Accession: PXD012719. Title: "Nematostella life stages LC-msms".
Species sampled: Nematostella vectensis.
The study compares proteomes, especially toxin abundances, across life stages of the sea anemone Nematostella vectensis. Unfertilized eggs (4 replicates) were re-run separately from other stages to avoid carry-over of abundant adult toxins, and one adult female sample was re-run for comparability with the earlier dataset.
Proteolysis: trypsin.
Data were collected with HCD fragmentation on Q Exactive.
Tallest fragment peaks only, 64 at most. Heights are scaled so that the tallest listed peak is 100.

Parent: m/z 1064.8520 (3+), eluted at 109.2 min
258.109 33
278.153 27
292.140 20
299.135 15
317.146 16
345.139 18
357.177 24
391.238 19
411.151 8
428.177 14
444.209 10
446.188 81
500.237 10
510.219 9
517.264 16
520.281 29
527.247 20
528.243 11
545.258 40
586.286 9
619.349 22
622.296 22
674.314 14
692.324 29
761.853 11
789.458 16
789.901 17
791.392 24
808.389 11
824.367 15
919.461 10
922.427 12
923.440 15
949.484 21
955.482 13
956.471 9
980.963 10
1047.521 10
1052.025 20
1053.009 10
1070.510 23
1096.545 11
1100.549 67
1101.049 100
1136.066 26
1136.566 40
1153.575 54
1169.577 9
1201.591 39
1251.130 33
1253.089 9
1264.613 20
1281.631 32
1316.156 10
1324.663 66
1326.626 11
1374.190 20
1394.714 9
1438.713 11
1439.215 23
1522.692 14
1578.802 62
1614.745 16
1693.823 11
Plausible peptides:
* TSQEVFVMAPH(cam)SKDPSIQGFC(cam)GIVEIMK [40%]
* TSQEVFVMAPHSK(cam)DPSIQGFC(cam)GIVEIMK [30%]
Precursor neutral mass: 3191.534 Da
Fragment annotation (best match):
  258.109 int QE
  278.153 y(2)
  292.140 int PH(cam)
  299.135 b(3)-H2O
  317.146 b(3)
  345.139 int SQE
  357.177 int QEV
  391.238 y(3)
  428.177 b(4)-H2O
  444.209 int SQEV
  446.188 b(4)
  517.264 a(5)
  520.281 y(4)
  527.247 b(5)-H2O
  545.258 b(5)
  619.349 y(5)
  622.296 int PH(cam)SKD
  674.314 b(6)-H2O
  692.324 b(6)
  789.458 y(7)
  789.901 y(14)++
  791.392 b(7)
  922.427 b(8)
  949.484 y(8)
  956.471 b(17)++
  1052.025 y(18)++
  1096.545 y(9)
  1100.549 y(19)++
  1101.049 y(19)++ isotope
  1136.066 y(20)++
  1136.566 y(20)++ isotope
  1153.575 y(10)
  1201.591 y(21)++
  1251.130 y(22)++
  1264.613 y(11)-NH3
  1281.631 y(11)
  1316.156 y(23)-NH3++
  1324.663 y(23)++
  1374.190 y(24)++
  1394.714 y(12)
  1438.713 y(25)++
  1439.215 y(25)++ isotope
  1578.802 y(14)
  1614.745 b(14)
  1693.823 y(15)